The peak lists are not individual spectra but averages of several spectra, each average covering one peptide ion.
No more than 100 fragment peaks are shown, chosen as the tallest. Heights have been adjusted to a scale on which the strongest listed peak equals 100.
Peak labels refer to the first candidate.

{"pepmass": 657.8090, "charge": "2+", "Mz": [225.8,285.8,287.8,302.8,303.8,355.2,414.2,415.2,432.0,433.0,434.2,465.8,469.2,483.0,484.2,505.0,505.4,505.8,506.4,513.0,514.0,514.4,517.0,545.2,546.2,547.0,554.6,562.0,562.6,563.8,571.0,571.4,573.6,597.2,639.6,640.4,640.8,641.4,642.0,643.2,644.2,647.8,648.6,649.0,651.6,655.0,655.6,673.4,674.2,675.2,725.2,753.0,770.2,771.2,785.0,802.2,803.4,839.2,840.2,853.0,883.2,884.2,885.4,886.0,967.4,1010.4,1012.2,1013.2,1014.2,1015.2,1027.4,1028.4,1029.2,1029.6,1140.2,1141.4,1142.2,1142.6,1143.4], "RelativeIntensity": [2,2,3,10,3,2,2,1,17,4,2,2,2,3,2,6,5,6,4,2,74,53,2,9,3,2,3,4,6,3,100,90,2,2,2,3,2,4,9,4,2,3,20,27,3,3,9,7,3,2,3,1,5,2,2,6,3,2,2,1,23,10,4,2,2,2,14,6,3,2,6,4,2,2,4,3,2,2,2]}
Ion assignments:
  302.8 y(2) +QR
  432.0 y(3) +E
  545.2 y(4) +L
  802.2 y(6) +EQ
  1027.4 y(8) +PQ
  514.0 y(8)++
  571.0 y(9)++ +N
  287.8 b(2) +(+42.01)-MN
  513.0 b(4) +PQ
  642.0 b(5) +E
  770.2 b(6) +Q
  883.2 b(7) +L
  1012.2 b(8) +E
  1140.2 b(9) +Q
  1010.4 y(8)-NH3
  648.6 parent-H2O++
  433.0 y(3) isotope
  546.2 y(4) isotope
  771.2 b(6) isotope
  884.2 b(7) isotope
  1013.2 b(8) isotope
  1028.4 y(8) isotope
Candidate: (+42.01)-MNPQEQLEQR 0.99
Modifications: acetylation on the N-terminus | Elemental formula: C53H87N17O20S | Bonds covered: 8 of 9 | Order not shown by the fragments: P3-Q4

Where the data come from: Organism of origin: Danio rerio. Fragmentation = CID. Fragment m/z values are accurate only to about 0.5.